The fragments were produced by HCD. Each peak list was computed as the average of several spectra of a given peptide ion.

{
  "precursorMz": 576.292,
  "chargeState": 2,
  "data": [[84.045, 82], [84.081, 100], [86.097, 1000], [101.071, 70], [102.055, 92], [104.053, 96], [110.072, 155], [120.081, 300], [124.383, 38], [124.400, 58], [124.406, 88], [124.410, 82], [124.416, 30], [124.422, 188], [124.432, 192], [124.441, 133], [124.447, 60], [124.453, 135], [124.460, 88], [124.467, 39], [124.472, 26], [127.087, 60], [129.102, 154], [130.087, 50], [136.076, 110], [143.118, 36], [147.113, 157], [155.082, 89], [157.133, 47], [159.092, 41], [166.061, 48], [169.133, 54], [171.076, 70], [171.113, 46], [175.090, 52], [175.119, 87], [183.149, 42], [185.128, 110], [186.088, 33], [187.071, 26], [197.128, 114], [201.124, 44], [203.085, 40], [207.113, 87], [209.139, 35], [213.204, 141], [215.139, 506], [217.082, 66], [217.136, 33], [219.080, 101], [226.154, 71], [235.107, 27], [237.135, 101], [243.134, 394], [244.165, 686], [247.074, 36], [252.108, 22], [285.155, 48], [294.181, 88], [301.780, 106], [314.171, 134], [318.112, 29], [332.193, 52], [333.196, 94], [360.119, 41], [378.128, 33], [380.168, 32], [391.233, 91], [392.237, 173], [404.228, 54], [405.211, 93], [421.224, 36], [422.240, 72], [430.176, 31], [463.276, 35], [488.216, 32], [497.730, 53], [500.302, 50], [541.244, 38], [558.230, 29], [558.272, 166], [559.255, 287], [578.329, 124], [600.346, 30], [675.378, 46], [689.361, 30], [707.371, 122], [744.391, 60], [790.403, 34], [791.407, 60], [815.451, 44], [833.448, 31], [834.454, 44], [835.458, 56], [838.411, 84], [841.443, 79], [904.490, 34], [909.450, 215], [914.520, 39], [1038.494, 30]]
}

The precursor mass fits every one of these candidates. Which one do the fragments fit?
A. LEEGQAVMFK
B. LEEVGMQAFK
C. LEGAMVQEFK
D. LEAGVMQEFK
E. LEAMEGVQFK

Option E: LEAMEGVQFK. b and y ions matched to peaks: 5 for A, 5 for B, 5 for C, 7 for D and 10 for E.

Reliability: very strong, 99%
Ions assigned: {"84.045": "imm. E-H2O", "84.081": "imm. K-NH3", "86.097": "imm. L/I", "101.071": "imm. Q", "102.055": "imm. E", "104.053": "imm. M", "120.081": "imm. F", "129.102": "y1-H2O", "130.087": "y1-NH3", "147.113": "y1", "215.139": "a2", "243.134": "b2", "285.155": "internal GVQ", "294.181": "y2", "314.171": "b3", "318.112": "internal MEG", "404.228": "y3-H2O", "405.211": "y3-NH3", "422.240": "y3", "578.329": "y5", "689.361": "y6-H2O", "707.371": "y6", "838.411": "y7", "909.450": "y8", "1038.494": "y9"}